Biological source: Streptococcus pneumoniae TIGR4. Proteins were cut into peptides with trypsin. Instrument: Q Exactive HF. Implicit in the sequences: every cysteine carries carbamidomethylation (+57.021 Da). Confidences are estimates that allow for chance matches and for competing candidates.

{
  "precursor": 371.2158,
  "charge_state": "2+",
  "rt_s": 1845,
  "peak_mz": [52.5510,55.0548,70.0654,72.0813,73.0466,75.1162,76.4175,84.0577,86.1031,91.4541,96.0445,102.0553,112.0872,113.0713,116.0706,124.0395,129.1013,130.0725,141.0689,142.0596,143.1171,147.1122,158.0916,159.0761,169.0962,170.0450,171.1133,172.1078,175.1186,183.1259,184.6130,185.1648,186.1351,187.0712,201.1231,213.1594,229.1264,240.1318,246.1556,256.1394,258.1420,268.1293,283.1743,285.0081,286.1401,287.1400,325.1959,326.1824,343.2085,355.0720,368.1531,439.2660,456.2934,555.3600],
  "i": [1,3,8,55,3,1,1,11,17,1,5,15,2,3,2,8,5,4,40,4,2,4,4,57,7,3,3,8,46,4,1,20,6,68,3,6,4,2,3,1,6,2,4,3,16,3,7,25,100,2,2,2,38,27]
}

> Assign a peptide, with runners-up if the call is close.
GEVLPAR - 0.99

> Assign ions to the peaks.
* 175.1186 = y1 +R
* 246.1556 = y2 +A
* 343.2085 = y3 +P
* 456.2934 = y4 +L
* 555.3600 = y5 +V
* 187.0712 = b2 +GE
* 286.1401 = b3 +V
* 158.0916 = y1-NH3
* 229.1264 = y2-NH3
* 325.1959 = y3-H2O
* 326.1824 = y3-NH3
* 439.2660 = y4-NH3
* 268.1293 = b3-H2O
* 159.0761 = a2
* 258.1420 = a3
* 169.0962 = internal-PA
* 185.1648 = internal-VL-CO
* 213.1594 = internal-VL
* 70.0654 = imm. P
* 72.0813 = imm. V
* 102.0553 = imm. E
* 112.0872 = imm. R-NH3

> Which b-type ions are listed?
b2 and b3.